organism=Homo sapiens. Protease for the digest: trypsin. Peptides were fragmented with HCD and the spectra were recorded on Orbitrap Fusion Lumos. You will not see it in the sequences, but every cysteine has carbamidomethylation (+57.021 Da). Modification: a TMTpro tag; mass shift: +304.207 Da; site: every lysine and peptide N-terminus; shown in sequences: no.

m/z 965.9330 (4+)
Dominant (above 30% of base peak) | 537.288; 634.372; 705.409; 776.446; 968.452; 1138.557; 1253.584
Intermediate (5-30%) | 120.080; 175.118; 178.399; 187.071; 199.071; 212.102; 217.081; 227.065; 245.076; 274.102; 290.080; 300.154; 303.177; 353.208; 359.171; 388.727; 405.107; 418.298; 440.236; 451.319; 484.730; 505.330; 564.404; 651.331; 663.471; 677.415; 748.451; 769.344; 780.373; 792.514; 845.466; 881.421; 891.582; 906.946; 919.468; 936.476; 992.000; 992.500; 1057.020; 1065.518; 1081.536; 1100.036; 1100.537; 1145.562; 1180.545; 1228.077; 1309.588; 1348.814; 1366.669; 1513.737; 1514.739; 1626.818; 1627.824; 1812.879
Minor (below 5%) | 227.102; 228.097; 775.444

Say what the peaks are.
175.118 y1
303.177 y3
440.236 y4
537.288 y5
651.331 y6
780.373 y7
881.421 y8
968.452 y9
484.730 y9²⁺
1081.536 y10
1138.557 y11
1253.584 y12
1366.669 y13
1513.737 y14
1626.818 y15
1812.879 y17
906.946 y17²⁺
992.000 y19²⁺
1100.036 y21²⁺
418.298 b1
505.330 b2
634.372 b3
705.409 b4
776.446 b5
936.476 b6
1065.518 b7
1180.545 b8
1309.588 b9
677.415 a4
748.451 a5
187.071 EG internal
199.071 SE-H2O internal
212.102 NP internal
217.081 SE internal
227.065 ED-H2O internal
245.076 ED internal
274.102 SEG internal
290.080 CE internal
300.154 EGL internal
405.107 CED internal
120.080 immonium F
992.500 y19²⁺ iso1
1100.537 y21²⁺ iso1
1514.739 y14 iso1
1627.824 y15 iso1

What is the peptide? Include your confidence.
LSEAACEDEDS(ph)ASEGLGELFLDGLSTENPHGAR
Assignment confidence: highly likely, 85%
Also possible: LSEAACEDEDSAS(ph)EGLGELFLDGLSTENPHGAR [less likely, 10%]
The doubt is over which residue is modified.

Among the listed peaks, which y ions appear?
y1, y3, y4, y5, y6, y7, y8, y9, y10, y11, y12, y13, y14, y15, y17, y19 and y21.

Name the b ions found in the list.
b1, b2, b3, b4, b5, b6, b7, b8 and b9.

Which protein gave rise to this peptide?
Tetratricopeptide repeat protein 4 (TTC4, O95801), residues 233 to 265.